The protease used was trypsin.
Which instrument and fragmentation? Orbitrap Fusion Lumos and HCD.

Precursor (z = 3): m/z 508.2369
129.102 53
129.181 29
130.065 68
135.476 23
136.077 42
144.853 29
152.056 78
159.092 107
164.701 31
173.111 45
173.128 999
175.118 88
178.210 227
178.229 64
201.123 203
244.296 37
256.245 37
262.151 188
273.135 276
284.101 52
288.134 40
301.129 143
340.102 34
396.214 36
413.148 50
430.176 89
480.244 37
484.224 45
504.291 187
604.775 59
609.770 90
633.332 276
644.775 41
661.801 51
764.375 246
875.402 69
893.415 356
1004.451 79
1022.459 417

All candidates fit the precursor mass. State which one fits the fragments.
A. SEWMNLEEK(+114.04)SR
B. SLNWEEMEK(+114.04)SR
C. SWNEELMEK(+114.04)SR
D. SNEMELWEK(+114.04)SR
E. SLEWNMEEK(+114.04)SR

B
Matches among the b and y ions: 4 for A, 10 for B, 5 for C, 4 for D and 7 for E.

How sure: 99%
Fragment matches: 159.092 (immonium W); 173.128 (a_2); 175.118 (y_1); 201.123 (b_2); 262.151 (y_2); 273.135 (NW-28 internal); 301.129 (NW internal); 484.224 (b_4-17); 504.291 (y_3); 604.775 (y_8(2+)); 633.332 (y_4); 661.801 (y_9(2+)); 764.375 (y_5); 875.402 (y_6-18); 893.415 (y_6); 1004.451 (y_7-18); 1022.459 (y_7)